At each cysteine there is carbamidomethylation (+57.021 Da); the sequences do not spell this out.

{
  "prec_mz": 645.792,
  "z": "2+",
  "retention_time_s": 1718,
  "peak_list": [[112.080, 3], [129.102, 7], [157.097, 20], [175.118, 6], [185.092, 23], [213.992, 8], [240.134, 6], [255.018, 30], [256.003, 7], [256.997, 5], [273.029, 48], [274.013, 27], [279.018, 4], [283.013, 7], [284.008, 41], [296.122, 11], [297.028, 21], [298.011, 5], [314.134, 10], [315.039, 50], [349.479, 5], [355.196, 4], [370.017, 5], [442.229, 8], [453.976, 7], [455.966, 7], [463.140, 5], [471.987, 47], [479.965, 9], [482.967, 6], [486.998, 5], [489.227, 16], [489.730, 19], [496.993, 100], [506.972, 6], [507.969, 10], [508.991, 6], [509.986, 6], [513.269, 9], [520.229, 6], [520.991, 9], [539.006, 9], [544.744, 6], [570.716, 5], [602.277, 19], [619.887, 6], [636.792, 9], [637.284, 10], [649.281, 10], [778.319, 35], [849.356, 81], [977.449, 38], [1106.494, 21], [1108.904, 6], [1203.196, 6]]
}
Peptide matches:
1) SPEKAEEESER (confident)
Formula: C51H83N15O24 | Cleavages seen: 7 of 10 | Taxon: Homo sapiens | Measured neutral mass: 1289.569 Da
Peak annotations:
175.12  y1
649.28  y5
778.32  y6
849.36  y7
977.45  y8
489.23  y8^2
1106.49  y9
602.28  y10^2
185.09  b2
314.13  b3
442.23  b4
513.27  b5
544.74  y9-H2O^2
296.12  b3-H2O
157.10  a2
636.79  p-H2O^2
637.28  p-NH3^2
355.20  int. PEK
489.73  y8^2 M+1

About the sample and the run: The sample material stems from Homo sapiens. These are HCD spectra.